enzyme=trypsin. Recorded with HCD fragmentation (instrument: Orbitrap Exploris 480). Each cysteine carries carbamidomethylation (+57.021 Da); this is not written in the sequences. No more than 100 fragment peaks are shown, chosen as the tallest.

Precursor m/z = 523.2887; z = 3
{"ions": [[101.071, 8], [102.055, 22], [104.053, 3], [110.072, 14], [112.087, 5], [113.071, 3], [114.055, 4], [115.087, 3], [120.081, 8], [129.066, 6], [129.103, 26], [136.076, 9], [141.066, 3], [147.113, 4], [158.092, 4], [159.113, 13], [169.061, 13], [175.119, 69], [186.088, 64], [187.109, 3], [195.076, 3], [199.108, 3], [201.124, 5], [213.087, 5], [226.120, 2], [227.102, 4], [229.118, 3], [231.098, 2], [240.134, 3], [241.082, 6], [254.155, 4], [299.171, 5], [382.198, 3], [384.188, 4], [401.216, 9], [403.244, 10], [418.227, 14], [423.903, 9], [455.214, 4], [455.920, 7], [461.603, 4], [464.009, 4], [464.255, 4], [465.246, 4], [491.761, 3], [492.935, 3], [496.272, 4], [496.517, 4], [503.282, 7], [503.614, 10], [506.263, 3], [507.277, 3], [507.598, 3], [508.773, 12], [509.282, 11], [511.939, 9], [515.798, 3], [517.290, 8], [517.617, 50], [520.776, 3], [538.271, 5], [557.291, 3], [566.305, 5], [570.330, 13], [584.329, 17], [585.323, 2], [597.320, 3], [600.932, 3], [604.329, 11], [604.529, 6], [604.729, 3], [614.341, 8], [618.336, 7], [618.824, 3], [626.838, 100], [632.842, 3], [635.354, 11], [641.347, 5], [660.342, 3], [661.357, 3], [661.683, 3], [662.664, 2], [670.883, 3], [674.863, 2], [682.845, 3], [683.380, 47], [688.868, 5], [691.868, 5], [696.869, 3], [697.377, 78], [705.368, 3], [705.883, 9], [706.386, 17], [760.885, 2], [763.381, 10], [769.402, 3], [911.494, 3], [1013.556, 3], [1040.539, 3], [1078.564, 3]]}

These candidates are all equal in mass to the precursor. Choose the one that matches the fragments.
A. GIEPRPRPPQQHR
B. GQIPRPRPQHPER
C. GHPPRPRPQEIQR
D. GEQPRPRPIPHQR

Candidate B. Ion matches (b and y): 2 for A, 13 for B, 2 for C and 2 for D.

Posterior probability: 99%
Assignments: 101.071 is Imm-Q, 102.055 is Imm-E, 110.072 is Imm-H, 112.087 is Imm-R-NH3, 158.092 is a2, 169.061 is b2-NH3, 175.119 is y1, 186.088 is b2, 199.108 is PE-CO internal, 226.120 is PQ internal, 227.102 is PE internal, 299.171 is b3, 382.198 is y6²⁺, 384.188 is y3-NH3, 401.216 is y3, 403.244 is b7²⁺, 423.903 is y10³⁺, 508.773 is y8²⁺, 515.798 is b9²⁺, 517.290 is precursor-H2O³⁺, 517.617 is precursor-NH3³⁺, 538.271 is y4, 584.329 is b10²⁺, 626.838 is y10-NH3²⁺, 635.354 is y10²⁺, 683.380 is y11-NH3²⁺, 688.868 is b12-NH3²⁺, 697.377 is b12²⁺, 763.381 is y6, 1013.556 is b9-NH3